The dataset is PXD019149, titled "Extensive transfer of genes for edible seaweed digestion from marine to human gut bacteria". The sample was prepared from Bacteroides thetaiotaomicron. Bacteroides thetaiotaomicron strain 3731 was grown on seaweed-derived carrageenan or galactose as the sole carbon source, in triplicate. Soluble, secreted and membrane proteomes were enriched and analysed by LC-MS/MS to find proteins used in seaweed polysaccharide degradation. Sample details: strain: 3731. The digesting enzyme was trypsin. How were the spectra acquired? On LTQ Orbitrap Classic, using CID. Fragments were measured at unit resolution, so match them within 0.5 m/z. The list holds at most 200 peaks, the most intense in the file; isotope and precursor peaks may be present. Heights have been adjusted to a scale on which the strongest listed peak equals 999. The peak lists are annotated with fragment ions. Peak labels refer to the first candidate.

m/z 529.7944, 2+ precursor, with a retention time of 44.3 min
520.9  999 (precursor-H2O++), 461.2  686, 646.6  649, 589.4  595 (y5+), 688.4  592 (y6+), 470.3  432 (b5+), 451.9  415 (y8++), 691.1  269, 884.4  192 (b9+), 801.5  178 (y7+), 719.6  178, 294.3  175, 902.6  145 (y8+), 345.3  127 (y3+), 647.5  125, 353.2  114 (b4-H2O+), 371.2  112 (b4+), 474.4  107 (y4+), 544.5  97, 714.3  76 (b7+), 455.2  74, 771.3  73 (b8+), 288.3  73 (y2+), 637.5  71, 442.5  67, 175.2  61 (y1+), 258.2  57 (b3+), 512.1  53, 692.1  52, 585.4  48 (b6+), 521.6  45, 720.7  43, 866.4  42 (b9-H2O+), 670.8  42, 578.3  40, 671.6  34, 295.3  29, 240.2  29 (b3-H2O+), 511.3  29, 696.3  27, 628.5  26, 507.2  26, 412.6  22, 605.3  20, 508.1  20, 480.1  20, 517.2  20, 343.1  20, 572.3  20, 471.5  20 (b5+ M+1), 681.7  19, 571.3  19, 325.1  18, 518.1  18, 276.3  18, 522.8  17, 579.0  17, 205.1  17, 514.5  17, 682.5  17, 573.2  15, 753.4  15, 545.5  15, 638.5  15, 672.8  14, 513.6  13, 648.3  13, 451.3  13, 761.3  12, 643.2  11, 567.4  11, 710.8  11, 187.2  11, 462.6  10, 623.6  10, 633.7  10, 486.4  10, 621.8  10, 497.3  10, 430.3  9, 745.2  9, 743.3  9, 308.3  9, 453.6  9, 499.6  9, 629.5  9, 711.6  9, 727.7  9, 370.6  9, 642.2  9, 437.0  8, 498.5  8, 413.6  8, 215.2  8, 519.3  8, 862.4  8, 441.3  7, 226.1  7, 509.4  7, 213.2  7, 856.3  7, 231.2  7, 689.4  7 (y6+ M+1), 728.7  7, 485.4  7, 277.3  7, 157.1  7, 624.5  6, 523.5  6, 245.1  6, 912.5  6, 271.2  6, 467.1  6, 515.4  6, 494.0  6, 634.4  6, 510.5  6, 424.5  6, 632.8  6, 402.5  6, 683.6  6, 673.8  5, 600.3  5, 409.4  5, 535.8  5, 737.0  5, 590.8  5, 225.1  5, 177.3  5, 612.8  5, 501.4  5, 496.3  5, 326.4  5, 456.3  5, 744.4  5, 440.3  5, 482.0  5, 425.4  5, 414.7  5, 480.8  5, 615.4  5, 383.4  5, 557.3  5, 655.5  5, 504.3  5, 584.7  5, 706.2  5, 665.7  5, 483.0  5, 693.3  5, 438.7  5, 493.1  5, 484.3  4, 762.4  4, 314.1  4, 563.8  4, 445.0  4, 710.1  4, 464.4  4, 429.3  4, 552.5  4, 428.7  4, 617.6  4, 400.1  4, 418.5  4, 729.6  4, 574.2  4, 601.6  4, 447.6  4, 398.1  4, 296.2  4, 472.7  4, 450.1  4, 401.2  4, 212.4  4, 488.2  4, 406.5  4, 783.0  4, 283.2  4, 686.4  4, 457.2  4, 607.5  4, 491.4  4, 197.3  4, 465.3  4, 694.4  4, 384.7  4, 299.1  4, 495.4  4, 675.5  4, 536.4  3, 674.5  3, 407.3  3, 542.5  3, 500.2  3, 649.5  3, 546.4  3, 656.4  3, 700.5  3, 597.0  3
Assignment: GVTLVDEGIR
Assignment confidence: 99%
Modified residues: none | Chemical formula: C45H79N13O16 | Mass error: -2.4 ppm | Share of listed intensity explained: 53% | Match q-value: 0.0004 | Order not fixed by the main ion series: G1-V2